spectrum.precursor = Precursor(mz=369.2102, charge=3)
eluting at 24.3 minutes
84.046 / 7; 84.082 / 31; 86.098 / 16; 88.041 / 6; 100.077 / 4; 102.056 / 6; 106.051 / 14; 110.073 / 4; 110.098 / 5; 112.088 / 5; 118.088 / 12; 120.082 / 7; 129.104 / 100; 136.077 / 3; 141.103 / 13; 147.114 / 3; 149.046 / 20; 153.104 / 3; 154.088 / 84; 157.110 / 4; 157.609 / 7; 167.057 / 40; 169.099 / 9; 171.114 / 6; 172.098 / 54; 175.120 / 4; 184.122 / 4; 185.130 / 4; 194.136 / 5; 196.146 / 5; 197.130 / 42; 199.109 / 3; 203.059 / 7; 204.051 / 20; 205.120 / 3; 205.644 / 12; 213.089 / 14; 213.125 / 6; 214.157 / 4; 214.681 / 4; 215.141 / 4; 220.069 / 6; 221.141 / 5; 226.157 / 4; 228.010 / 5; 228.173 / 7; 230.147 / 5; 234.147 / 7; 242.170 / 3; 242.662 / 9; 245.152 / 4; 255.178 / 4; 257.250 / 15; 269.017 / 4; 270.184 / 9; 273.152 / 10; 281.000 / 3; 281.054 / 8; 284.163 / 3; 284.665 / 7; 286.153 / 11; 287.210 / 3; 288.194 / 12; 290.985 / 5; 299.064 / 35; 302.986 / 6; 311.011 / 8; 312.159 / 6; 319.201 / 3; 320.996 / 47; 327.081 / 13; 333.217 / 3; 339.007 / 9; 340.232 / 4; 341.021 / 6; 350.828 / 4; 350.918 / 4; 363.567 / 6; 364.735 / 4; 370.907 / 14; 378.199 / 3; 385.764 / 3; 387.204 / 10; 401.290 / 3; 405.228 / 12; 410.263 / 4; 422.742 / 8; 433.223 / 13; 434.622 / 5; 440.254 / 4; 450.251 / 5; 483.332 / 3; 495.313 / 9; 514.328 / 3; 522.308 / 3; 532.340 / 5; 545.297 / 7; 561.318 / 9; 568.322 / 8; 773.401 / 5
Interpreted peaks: 106.051 = y1 +S | 234.147 = y2 +K | 333.217 = y3 +V | 545.297 = y5 +PD | 273.152 = y5++ | 286.153 = b2 +RE | 433.223 = b3 +F | 561.318 = b4 +K | 773.401 = b6 +PD | 387.204 = b6++ | 88.041 = y1-H2O | 378.199 = b6-H2O++ | 405.228 = a3 | 84.046 = imm. E-H2O | 84.082 = imm. K-NH3 | 102.056 = imm. E | 112.088 = imm. R-NH3 | 120.082 = imm. F
ID: REFKPDVKS (prob. 90%)
Molecular formula: C49H80N14O15 | Calculated mass: 1104.5928 Da | Mass error: +14.5 ppm | Backbone bonds with an ion: 6 of 8 | Protein: E3 ubiquitin-protein ligase TTC3 (TTC3, P53804) | Residues: 1212-1220 | Taxon: Homo sapiens | Neutral mass: 1104.609 Da

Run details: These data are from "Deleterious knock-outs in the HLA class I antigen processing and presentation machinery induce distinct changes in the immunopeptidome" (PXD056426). In terms of species, the sample is from Homo sapiens. Conditions of this sample: strain: HAP1; material: cultured cells; extract: HLA class I immunopeptides (W6/32 immunoprecipitation). Prep note: protease digestion skipped. Recorded with HCD fragmentation (instrument: Q Exactive HF).